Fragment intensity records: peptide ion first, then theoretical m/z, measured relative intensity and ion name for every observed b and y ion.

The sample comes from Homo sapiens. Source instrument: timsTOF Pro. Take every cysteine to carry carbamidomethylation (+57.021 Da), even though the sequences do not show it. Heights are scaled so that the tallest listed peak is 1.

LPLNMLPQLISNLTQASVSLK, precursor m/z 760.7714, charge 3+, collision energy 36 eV
	347.2289 0.99 y3
	446.2973 0.50 y4
	533.3293 0.46 y5
	569.3116 0.72 b5
	574.3195 0.70 y11^2+
	604.3665 0.34 y6
	630.8615 1.00 y12^2+
	682.3956 0.26 b6
	732.4250 0.52 y7
	779.4484 0.62 b7
	799.9592 0.59 y15^2+
	833.4727 0.48 y8
	907.5070 0.80 b8
	946.5568 0.28 y9
	1020.5911 0.74 b9
	1035.5850 0.50 y19^2+
	1060.5997 0.37 y10
	1133.6752 0.45 b10
	1147.6317 0.53 y11
	1260.7158 0.23 y12
	1334.7501 0.42 b12

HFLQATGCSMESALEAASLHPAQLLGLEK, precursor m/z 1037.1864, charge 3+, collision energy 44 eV
	446.2609 0.90 y4
	526.2772 0.44 b4
	553.3218 0.58 y10^2+
	559.3450 0.55 y5
	675.2843 0.51 b12^2+
	688.8984 0.97 y13^2+
	698.3621 0.42 b6
	710.8029 0.42 b13^2+
	755.3835 0.50 b7
	767.3448 0.76 b14^2+
	831.8661 0.11 b15^2+
	845.4803 0.34 y16^2+
	867.3847 0.72 b16^2+
	902.9033 0.37 b17^2+
	915.4141 0.51 b8
	968.5775 0.37 y9
	1071.4907 0.30 b20^2+
	1219.5651 0.47 b23^2+
	1257.1223 0.34 y24^2+
	1292.6409 1.00 y25^2+
	1332.6490 0.47 b25^2+
	1447.8268 0.16 y14
	1482.2231 0.37 b28^2+

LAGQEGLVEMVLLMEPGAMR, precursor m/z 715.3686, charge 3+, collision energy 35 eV
	434.2180 0.93 y4
	768.4250 0.60 b8
	791.3539 0.81 y7
	897.4677 0.62 b9
	904.4379 1.00 y8
	1028.5081 0.85 b10

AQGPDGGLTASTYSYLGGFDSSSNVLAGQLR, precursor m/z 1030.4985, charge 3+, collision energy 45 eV
	288.2030 0.25 y2
	469.2041 0.26 b5
	473.2831 1.00 y4
	544.3202 0.47 y5
	566.3094 0.70 y11^2+
	657.4042 0.79 y6
	696.3311 0.44 b8
	754.3786 0.59 y15^2+
	756.4727 0.61 y7
	797.3788 0.62 b9
	810.9207 0.50 y16^2+
	868.4160 0.36 b10
	870.5156 0.42 y8
	892.4523 0.40 y17^2+
	955.4479 0.35 b11
	957.5476 0.41 y9
	1044.5796 0.29 y10
	1056.4956 0.52 b12
	1111.5398 0.54 y21^2+
	1131.6117 0.78 y11
	1219.5590 0.28 b13
	1246.6385 0.35 y12
	1393.7070 0.30 y13
	1417.1855 0.12 y28^2+
	1450.7285 0.33 y14
	1469.6543 0.43 b15
	1507.7500 0.44 y15
	1582.7384 0.33 b16

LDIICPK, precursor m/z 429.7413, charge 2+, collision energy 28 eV
	244.1656 0.72 y2
	342.2024 0.72 b3
	404.1962 0.99 y3
	517.2803 0.38 y4
	630.3643 0.47 y5
	745.3913 1.00 y6

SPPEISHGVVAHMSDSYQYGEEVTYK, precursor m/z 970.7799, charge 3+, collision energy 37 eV
	411.2238 0.60 y3
	611.3035 0.47 b6
	671.8323 1.00 b13^2+
	772.8618 0.50 b15^2+
	825.3989 0.47 y7
	1043.4703 0.85 b19^2+
	1074.5579 0.36 b11
	1150.5181 0.26 y20^2+
	1201.0237 0.37 b22^2+
	1250.5579 0.57 b23^2+
	1315.0974 0.58 y23^2+

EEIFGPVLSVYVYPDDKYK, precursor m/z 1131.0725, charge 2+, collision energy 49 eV
	765.3777 0.34 y6
	772.3876 0.84 b7
	928.4411 0.90 y7
	1027.5095 0.72 y8
	1190.5729 1.00 y9
	1289.6412 0.50 y10

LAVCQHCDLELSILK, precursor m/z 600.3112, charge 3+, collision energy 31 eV
	260.1969 0.37 y2
	373.2809 0.35 y3
	460.3130 0.33 y4
	573.3970 0.27 y5
	613.7682 0.29 b10^2+
	614.3237 0.51 y10^2+
	678.3530 0.31 y11^2+
	702.4396 0.34 y6
	758.3683 1.00 y12^2+
	770.3683 0.62 b13^2+
	807.9025 0.96 y13^2+
	815.5237 0.08 y7
	843.4211 0.49 y14^2+
	930.5506 0.19 y8
	984.4026 0.29 b8
	1090.5813 0.54 y9
	1226.5293 0.11 b10
	1227.6401 0.22 y10
	1355.6987 0.23 y11

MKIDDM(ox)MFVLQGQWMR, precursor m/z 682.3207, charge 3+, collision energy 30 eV
	306.1594 0.82 y2
	459.7343 0.72 y7^2+
	492.2387 0.72 y3
	514.7161 0.62 b8^2+
	620.2973 0.59 y4
	677.3188 0.81 y5
	750.3161 0.22 b6
	805.3774 0.97 y6
	881.3566 1.00 b7
	918.4614 0.21 y7
	1017.5298 0.60 y8
	1028.4249 0.46 b8
	1127.4934 0.46 b9
	1164.5983 0.72 y9

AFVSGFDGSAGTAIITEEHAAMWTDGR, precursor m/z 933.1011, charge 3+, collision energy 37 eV
	219.1128 0.84 b2
	318.1812 0.46 b3
	347.1674 0.64 y3
	405.2133 0.75 b4
	462.2347 0.92 b5
	609.3031 0.30 b6
	634.2944 0.17 y5
	724.3301 0.57 b7
	765.3348 0.44 y6
	781.3515 0.55 b8
	836.3719 0.41 y7
	907.4091 0.67 y8
	929.9412 0.36 y17^2+
	965.4598 0.56 y18^2+
	996.4421 0.57 b11
	1008.9758 0.53 y19^2+
	1037.4866 0.66 y20^2+
	1095.0000 0.69 y21^2+
	1097.4899 0.66 b12
	1168.5270 0.73 b13
	1168.5342 0.68 y22^2+
	1197.0449 0.92 y23^2+
	1240.5610 1.00 y24^2+
	1283.5814 0.09 b25^2+
	1290.0952 0.69 y25^2+
	1403.6008 0.22 y12